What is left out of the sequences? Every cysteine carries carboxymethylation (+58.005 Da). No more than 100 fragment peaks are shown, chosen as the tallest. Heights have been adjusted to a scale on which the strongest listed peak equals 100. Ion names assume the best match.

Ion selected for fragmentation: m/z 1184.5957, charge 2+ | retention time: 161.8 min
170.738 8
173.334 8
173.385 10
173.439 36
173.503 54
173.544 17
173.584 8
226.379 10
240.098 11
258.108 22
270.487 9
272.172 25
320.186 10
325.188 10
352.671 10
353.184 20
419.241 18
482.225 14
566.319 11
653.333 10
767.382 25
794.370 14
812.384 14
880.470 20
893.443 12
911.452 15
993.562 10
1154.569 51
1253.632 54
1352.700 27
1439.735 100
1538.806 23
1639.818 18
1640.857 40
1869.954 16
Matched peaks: 272.17: y2 +PR, 419.24: y3 +F, 653.33: y5 +SF, 767.38: y6 +N, 880.47: y7 +L, 993.56: y8 +L, 1154.57: y9 +C, 1253.63: y10 +V, 1352.70: y11 +V, 1439.74: y12 +S, 1538.81: y13 +V, 258.11: b2 +EQ, 240.10: b2-H2O, 353.18: b3-H2O, 482.23: b4-H2O, 812.38: b7-H2O, 911.45: b8-H2O
Proposed sequence: EQLETQTVSVVCLLNSFFPR
Estimated probability: 99%
Formula: C105H166N26O34S
Share of listed intensity explained: 61%
Cleavages seen: 12 of 19
Measured neutral mass: 2367.177 Da

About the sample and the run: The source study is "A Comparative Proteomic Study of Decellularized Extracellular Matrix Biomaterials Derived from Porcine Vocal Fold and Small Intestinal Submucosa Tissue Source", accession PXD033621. This one is from Sus scrofa. Sample details: material: vocal fold; treatment: native (not decellularized). enzyme=trypsin. Data acquired on Orbitrap Fusion.